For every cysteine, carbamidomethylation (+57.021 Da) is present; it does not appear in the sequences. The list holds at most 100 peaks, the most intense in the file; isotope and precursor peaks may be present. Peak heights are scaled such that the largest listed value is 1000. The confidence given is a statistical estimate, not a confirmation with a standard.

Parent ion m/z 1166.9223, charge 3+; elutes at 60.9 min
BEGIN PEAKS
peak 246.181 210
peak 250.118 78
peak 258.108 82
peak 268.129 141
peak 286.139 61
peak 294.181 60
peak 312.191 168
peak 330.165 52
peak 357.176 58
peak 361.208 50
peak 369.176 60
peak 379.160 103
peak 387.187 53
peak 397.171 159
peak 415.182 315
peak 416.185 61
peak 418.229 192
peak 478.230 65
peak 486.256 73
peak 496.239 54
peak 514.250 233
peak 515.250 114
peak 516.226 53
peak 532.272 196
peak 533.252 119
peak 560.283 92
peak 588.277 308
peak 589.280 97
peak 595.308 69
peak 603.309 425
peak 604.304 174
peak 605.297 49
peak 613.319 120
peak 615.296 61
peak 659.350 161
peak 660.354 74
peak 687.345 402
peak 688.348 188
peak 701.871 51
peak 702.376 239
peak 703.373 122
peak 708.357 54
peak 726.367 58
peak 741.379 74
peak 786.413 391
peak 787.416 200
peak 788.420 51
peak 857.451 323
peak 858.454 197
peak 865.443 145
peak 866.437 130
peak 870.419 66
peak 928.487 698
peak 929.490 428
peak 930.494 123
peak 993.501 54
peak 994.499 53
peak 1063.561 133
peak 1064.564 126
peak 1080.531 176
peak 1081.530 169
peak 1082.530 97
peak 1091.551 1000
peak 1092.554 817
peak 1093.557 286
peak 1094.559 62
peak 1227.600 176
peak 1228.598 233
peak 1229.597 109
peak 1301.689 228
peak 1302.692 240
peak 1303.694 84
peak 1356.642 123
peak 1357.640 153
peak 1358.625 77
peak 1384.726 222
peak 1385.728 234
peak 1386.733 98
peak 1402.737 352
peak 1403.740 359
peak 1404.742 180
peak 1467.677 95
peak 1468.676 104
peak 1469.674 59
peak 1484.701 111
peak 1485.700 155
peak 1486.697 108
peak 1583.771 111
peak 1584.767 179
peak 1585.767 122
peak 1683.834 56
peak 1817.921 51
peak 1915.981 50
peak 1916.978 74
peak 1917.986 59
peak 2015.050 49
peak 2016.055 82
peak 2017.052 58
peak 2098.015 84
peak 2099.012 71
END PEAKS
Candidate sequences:
1) (-17.03)-QIEPHVVAAYPITPSTEVVQEFSQYVANGDVK (99%)
Formula: C159H240N38O51 | Theoretical neutral mass: 3497.7355 Da | Error: +2.7 ppm | Share of listed intensity explained: 90% | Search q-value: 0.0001 | Source protein: Pyruvate synthase subunit PorA (Pyruvate oxidoreductasealpha chain) (POR) (Pyruvic-ferredoxin oxidoreductase subunit alpha) (COPRO5265_1197, B5Y9Q8) | Neutral mass: 3497.745 Da
What each peak is: {"246.181": "y2+", "258.108": "int QE", "268.129": "int TPS-H2O", "286.139": "int TPS", "294.181": "int PIT-H2O", "312.191": "int PIT", "330.165": "int TEV", "357.176": "int VQE", "361.208": "y3+", "379.160": "int SQY", "387.187": "int TPST", "415.182": "int PSTE", "416.185": "int PSTE isotope", "418.229": "y4+", "478.230": "int SQYV", "514.250": "int PSTEV", "515.250": "int PSTEV isotope", "532.272": "y5+", "560.283": "a5+", "588.277": "b5+", "589.280": "b5+ isotope", "603.309": "y6+", "605.297": "y11-H2O++", "613.319": "int PSTEVV", "659.350": "a6+", "660.354": "a6+ isotope", "687.345": "b6+", "688.348": "b6+ isotope", "701.871": "b13++", "702.376": "y7+", "703.373": "y7+ isotope", "786.413": "b7+", "787.416": "b7+ isotope", "788.420": "b7+ 2nd isotope", "857.451": "b8+", "858.454": "b8+ isotope", "865.443": "y8+", "928.487": "b9+", "929.490": "b9+ isotope", "930.494": "b9+ 2nd isotope", "993.501": "y9+", "994.499": "y9+ isotope", "1063.561": "a10+", "1064.564": "a10+ isotope", "1080.531": "y10+", "1081.530": "y10+ isotope", "1082.530": "y10+ 2nd isotope", "1091.551": "b10+", "1092.554": "b10+ isotope", "1093.557": "b10+ 2nd isotope", "1094.559": "b10+ 3rd isotope", "1227.600": "y11+", "1228.598": "y11+ isotope", "1229.597": "y11+ 2nd isotope", "1301.689": "b12+", "1302.692": "b12+ isotope", "1303.694": "b12+ 2nd isotope", "1356.642": "y12+", "1357.640": "y12+ isotope", "1384.726": "b13-H2O+", "1385.728": "b13-H2O+ isotope", "1386.733": "b13-H2O+ 2nd isotope", "1402.737": "b13+", "1403.740": "b13+ isotope", "1404.742": "b13+ 2nd isotope", "1467.677": "y13-NH3+", "1468.676": "y13-NH3+ isotope", "1469.674": "y13-NH3+ 2nd isotope", "1484.701": "y13+", "1485.700": "y13+ isotope", "1486.697": "y13+ 2nd isotope", "1583.771": "y14+", "1584.767": "y14+ isotope", "1585.767": "y14+ 2nd isotope", "1915.981": "b18+", "1916.978": "b18+ isotope", "1917.986": "b18+ 2nd isotope", "2015.050": "b19+", "2016.055": "b19+ isotope", "2017.052": "b19+ 2nd isotope"}

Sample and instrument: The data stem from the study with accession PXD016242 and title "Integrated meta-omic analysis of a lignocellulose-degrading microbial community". Experimental condition: organism: SEM1b microbial consortium (Ruminiclostridium thermocellum, Coprothermobacter proteolyticus, Methanothermobacter thermautotrophicus and others); material: cells from culture; medium: spruce cellulose medium; time: 13 h. The digesting enzyme was trypsin. The instrument in this experiment was Q Exactive; ions were fragmented by HCD.